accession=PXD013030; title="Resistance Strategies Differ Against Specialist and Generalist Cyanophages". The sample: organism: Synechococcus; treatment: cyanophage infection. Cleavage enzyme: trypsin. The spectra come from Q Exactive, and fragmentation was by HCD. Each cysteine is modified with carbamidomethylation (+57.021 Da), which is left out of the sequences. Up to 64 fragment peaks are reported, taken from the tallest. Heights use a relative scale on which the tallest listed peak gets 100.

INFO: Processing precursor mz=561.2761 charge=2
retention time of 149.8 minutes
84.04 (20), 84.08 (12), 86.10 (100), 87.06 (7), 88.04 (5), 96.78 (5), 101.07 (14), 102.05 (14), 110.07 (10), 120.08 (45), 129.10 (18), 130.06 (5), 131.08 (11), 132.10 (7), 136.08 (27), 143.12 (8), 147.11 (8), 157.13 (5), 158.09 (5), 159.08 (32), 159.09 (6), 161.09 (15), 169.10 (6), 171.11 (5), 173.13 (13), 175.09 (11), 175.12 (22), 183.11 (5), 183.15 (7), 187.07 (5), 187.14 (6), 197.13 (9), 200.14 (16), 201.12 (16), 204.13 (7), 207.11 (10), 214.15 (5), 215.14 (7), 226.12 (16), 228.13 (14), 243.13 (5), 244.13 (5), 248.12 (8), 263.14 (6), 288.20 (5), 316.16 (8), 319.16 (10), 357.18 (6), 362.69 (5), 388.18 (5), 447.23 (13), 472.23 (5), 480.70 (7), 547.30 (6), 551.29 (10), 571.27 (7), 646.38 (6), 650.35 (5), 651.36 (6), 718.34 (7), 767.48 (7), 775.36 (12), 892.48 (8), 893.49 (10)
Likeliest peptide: QIEEAFGVSAA (prob. 60%); alternatively something else (prob. 40%)
Measured neutral mass: 1120.538 Da
Peak identities: E-18 immonium 84.04 | L/I immonium 86.10 | a_1 101.07 | E immonium 102.05 | F immonium 120.08 | y_2 161.09 | a_2 214.15 | int(GVS-18) 226.12 | int(GVS) 244.13 | y_3 248.12 | b_5 571.27 | b_6 718.34 | b_7 775.36